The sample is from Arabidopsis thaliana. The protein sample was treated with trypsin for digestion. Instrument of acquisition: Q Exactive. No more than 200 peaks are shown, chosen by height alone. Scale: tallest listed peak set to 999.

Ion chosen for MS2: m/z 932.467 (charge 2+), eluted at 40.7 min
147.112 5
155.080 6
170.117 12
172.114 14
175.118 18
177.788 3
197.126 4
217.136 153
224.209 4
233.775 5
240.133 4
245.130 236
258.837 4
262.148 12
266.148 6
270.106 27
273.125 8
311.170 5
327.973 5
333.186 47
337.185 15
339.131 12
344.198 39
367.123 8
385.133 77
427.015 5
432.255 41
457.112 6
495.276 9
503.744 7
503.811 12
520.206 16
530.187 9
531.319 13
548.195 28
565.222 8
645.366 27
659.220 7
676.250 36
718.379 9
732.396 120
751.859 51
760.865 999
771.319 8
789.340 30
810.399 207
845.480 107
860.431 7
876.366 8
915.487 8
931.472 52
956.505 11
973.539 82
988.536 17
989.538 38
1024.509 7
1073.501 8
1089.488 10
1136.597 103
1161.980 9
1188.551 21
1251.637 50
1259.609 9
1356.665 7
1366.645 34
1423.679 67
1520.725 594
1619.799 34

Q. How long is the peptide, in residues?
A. Residue count: 17.

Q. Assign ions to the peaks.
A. [(155.08, "internal PG"), (175.12, "y1"), (197.13, "internal VP"), (217.14, "a2"), (245.13, "b2"), (262.15, "y2"), (270.11, "internal PGD"), (333.19, "y3"), (344.20, "b3"), (385.13, "internal PGDD"), (432.26, "y4"), (531.32, "y5"), (548.20, "internal PGDDY"), (645.37, "y6"), (676.25, "internal PGDDYQ"), (732.40, "y7"), (751.86, "y14-18^2+"), (760.87, "y14^2+"), (810.40, "y15^2+"), (845.48, "y8"), (956.51, "y9-17"), (973.54, "y9"), (1136.60, "y10"), (1251.64, "y11"), (1366.65, "y12"), (1423.68, "y13"), (1520.73, "y14"), (1619.80, "y15")]

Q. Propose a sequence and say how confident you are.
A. MIVPGDDYQLSNVVASR 99%